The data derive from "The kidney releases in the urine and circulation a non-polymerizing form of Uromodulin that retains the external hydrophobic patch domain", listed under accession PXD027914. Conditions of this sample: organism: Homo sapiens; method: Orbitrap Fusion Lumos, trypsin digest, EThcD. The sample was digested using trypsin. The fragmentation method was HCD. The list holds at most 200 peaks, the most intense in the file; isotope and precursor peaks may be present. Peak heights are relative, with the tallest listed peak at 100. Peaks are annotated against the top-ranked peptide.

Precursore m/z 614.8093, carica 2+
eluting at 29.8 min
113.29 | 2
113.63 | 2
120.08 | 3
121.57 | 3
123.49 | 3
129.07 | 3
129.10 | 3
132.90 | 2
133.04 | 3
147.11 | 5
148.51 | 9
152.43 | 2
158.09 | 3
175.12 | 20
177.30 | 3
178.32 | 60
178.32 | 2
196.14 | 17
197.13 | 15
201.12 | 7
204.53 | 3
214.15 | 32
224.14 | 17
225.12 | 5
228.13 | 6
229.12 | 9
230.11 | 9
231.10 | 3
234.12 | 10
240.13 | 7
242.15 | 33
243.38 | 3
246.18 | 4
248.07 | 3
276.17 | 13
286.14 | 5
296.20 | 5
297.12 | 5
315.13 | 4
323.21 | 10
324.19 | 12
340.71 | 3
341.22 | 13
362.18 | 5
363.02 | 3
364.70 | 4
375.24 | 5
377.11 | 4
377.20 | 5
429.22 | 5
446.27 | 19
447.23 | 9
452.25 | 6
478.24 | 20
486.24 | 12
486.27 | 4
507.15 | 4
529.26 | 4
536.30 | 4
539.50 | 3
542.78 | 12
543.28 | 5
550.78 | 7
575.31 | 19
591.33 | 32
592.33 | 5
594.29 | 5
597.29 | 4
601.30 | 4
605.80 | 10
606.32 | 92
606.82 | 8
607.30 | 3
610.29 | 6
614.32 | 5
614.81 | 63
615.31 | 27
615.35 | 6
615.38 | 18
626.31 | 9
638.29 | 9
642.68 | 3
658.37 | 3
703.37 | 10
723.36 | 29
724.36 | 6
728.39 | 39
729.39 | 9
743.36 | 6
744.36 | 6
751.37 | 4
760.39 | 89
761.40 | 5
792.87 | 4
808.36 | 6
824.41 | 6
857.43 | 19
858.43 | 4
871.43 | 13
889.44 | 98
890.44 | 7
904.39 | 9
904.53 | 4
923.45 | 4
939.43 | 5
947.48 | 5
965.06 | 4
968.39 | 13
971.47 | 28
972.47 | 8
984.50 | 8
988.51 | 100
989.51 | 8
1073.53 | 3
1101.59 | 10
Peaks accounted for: 175.12 = y(1)+ | 377.20 = y(3)+ | 478.24 = y(4)+ | 591.33 = y(5)+ | 728.39 = y(6)+ | 364.70 = y(6)++ | 857.43 = y(7)+ | 429.22 = y(7)++ | 971.47 = y(8)+ | 486.24 = y(8)++ | 542.78 = y(9)++ | 638.29 = b(6)+ | 751.37 = b(7)+ | 923.45 = b(9)+ | 158.09 = y(1)-NH3+ | 240.13 = b(3)-H2O+ | 610.29 = a(6)+ | 605.80 = p-H2O++ | 614.81 = p++ | 543.28 = y(9)++ isotope | 592.33 = y(5)+ isotope | 615.31 = p++ isotope | 729.39 = y(6)+ isotope | 858.43 = y(7)+ isotope | 972.47 = y(8)+ isotope
ID: GSLNEHLTAMR [99%]
Chemical formula: C50H85N17O17S
Error: +0.8 ppm
Intensity explained: 25%
Bond coverage: 9 of 10
Measured neutral mass: 1227.604 Da
Another precursor seems to contribute: QLVEGQEAVTR (2+, m/z 615.33): 242.15 = b(2)+ | 276.17 = y(2)+ | 341.22 = b(3)+ | 375.24 = y(3)+ | 446.27 = y(4)+ | 575.31 = y(5)+ | 703.37 = y(6)+ | 760.39 = y(7)+ | 889.44 = y(8)+ | 988.51 = y(9)+ | 1101.59 = y(10)+